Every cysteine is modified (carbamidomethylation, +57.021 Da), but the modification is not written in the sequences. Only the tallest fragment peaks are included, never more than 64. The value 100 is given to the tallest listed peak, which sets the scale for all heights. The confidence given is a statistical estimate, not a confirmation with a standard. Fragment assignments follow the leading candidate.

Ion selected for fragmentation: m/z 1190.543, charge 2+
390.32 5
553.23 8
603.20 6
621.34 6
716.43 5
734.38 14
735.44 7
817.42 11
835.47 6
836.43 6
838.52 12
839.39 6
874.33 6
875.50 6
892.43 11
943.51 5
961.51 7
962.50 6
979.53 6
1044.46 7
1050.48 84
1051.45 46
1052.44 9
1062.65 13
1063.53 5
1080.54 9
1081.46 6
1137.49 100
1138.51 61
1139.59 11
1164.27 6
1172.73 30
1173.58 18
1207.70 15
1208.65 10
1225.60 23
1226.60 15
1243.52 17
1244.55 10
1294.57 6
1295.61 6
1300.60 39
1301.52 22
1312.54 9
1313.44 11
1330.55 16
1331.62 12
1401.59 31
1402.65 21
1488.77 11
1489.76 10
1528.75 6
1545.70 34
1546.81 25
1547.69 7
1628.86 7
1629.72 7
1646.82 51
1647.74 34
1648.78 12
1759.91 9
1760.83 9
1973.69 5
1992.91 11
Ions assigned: y4 at 390.32; y5 +Y at 553.23; y8 +GDL at 838.52; y10 +PD at 1050.48; y11 +S at 1137.49; y12 +Y at 1300.60; y13 +T at 1401.59; y14 +S at 1488.77; y15 +G at 1545.70; y16 +T at 1646.82; y17 +I at 1759.91; b5 at 621.34; b6 +I at 734.38; b7 +T at 835.47; b8 +G at 892.43; b9 +S at 979.53; b10 +T at 1080.54; b11 +Y at 1243.52; b12 +S at 1330.55; y15-NH3 at 1528.75; y16-H2O at 1628.86; b5-H2O at 603.20; b6-H2O at 716.43; b7-H2O at 817.42; b8-H2O at 874.33; b9-H2O at 961.51; b11-H2O at 1225.60; b12-H2O at 1312.54; b18-NH3 at 1973.69; b6 isotope at 735.44; y8 isotope at 839.39; y10 isotope at 1051.45; b10 isotope at 1081.46; y11 isotope at 1138.51; b11-H2O isotope at 1226.60; b11 isotope at 1244.55; y12 isotope at 1301.52; b12 isotope at 1331.62; y13 isotope at 1402.65; y14 isotope at 1489.76; y15 isotope at 1546.81; y16 isotope at 1647.74; y17 isotope at 1760.83
Sequences that fit:
1. TDQFEITGSTYSPDGDLYVGSK - very high
PTMs: none | Formula: C104H154N24O40 | Theoretical neutral mass: 2379.0754 Da | Bond coverage: 11 of 21

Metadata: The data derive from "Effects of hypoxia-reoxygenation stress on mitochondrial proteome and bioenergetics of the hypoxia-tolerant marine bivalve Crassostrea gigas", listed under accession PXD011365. The sample under study is from Magallana gigas. The peptides come from proteins digested with trypsin. Fragment tolerance: 0.5 m/z.